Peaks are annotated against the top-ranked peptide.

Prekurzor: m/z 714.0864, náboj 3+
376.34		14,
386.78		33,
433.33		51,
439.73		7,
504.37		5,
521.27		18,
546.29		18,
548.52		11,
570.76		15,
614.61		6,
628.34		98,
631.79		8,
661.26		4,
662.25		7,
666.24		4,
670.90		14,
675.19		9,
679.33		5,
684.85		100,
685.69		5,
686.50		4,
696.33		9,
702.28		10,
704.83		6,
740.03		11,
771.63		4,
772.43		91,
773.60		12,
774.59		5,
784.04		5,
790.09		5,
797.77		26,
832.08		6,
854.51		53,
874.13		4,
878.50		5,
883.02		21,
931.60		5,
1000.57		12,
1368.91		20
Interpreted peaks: {"y1": 376.34, "y5^2": 386.78, "y2": 433.33, "b6^2": 439.73, "b7^2": 521.27, "y3": 546.29, "b8^2": 570.76, "b9^2": 628.34, "y9^2": 631.79, "b4": 666.24, "y4": 675.19, "b10^2": 684.85, "y5": 772.43, "y5 iso1": 773.60, "b12^2": 797.77, "b13^2": 854.51, "b14-H2O^2": 874.13, "b6": 878.50, "b14^2": 883.02, "y7": 1000.57, "b10": 1368.91}
Candidates:
1. (+229.16)-HLGQ(+0.98)IVYVDLPEIGK(+229.16) | 95%
Precursor mass error: +1.3 ppm
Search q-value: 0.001
From protein: Glycine cleavage system H protein (PAPYR_640, B0F467)
Protein's organism: Paratrimastix pyriformis
Neutral mass: 2139.237 Da

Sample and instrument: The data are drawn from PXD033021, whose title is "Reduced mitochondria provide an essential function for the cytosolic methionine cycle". The sample was sourced from Paratrimastix pyriformis. Differential centrifugation fractions (9 pellets plus cytosol); SP3 trypsin digestion; TMT10plex labelling; pooled and high-pH reversed-phase fractionated into 8 fractions; nanoLC on 50 cm EASY-Spray column, Orbitrap Fusion SPS-MS3. Sample details: material: cells; tmt channels: differential centrifugation subcellular fractions (LOPIT). Digestion of the proteins employed trypsin. Fragmentation: CID; instrument: Orbitrap Fusion. Fragment tolerance: 0.5 m/z.